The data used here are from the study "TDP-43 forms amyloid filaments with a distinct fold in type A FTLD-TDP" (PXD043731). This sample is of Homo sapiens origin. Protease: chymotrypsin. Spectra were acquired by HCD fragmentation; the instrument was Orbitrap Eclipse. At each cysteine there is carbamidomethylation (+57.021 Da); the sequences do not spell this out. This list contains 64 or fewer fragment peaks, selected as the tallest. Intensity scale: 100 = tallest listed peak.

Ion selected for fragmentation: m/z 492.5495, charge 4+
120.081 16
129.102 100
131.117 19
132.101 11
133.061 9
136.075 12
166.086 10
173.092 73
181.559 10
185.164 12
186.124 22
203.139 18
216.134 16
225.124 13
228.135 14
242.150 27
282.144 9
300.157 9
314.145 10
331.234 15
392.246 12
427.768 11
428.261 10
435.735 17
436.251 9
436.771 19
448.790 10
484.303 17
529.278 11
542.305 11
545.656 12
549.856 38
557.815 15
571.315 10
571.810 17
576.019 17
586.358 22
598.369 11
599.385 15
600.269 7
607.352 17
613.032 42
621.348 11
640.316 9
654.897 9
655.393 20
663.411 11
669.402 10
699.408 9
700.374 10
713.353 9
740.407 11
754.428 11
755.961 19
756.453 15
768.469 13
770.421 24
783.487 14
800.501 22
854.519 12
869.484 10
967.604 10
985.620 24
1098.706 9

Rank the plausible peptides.
LQSKNAGAVIGKGGKNIKAL
ID confidence: high, 99%
Lower-ranked matches: -

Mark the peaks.
132.101 y(1)+
203.139 y(2)+
331.234 y(3)+
800.501 y(8)+
985.620 y(10)+
1098.706 y(11)+
549.856 y(11)++
599.385 y(12)++
663.411 y(14)++
755.961 y(16)++
576.019 y(18)+++
242.150 b(2)+
571.315 b(5)+
770.421 b(8)+
869.484 b(9)+
783.487 y(8)-NH3+
392.246 y(8)-NH3++
654.897 y(14)-NH3++
854.519 y(18)-H2O++
225.124 b(2)-NH3+
228.135 int GAV
314.145 int NAGA

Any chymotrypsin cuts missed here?
1 (after L1).

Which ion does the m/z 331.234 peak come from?
Ion: y(3)+. m/z: 331.234. Corresponds to the last 3 residues (KAL), charge 1+.

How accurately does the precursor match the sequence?
Using the theoretical m/z of 492.5495, one obtains an error of +0.1 ppm.

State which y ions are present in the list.
y1, y2, y3, y8, y10, y11, y12, y14, y16 and y18.